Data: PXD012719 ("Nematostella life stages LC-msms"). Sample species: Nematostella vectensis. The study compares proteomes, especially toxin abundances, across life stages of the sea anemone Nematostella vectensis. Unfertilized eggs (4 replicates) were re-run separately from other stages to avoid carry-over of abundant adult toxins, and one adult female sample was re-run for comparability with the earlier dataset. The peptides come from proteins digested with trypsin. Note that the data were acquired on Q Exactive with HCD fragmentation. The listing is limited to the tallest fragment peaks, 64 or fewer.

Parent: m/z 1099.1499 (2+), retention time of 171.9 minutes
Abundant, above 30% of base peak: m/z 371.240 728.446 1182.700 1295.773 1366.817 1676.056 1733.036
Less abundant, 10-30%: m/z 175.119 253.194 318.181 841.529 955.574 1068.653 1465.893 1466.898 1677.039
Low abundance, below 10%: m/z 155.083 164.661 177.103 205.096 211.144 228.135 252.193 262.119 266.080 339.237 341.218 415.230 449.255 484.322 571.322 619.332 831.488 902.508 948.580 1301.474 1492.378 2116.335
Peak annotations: 155.083 int(GP), 175.119 y1, 177.103 a2, 205.096 b2, 211.144 int(PL), 228.135 int(LN), 318.181 b3, 341.218 int(LNL), 371.240 y3, 415.230 int(LFGP), 484.322 y4, 619.332 b6, 728.446 y6, 831.488 b8, 841.529 y7, 902.508 b9, 955.574 y8, 1068.653 y9, 1182.700 y10, 1295.773 y11, 1366.817 y12, 1465.893 y13, 1466.898 y13+i, 1733.036 y16
Proposed peptide: GFLFGPLVALNLNLPFIPVR
Match confidence: almost certain
Modified residues: none
Molecular formula: C109H169N25O23
Explained intensity: 83%
Bond coverage: 15 of 19
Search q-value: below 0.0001
From protein: Adenine phosphoribosyltransferase (NEMVEDRAFT_v1g193324, A7STC7)
Species: Nematostella vectensis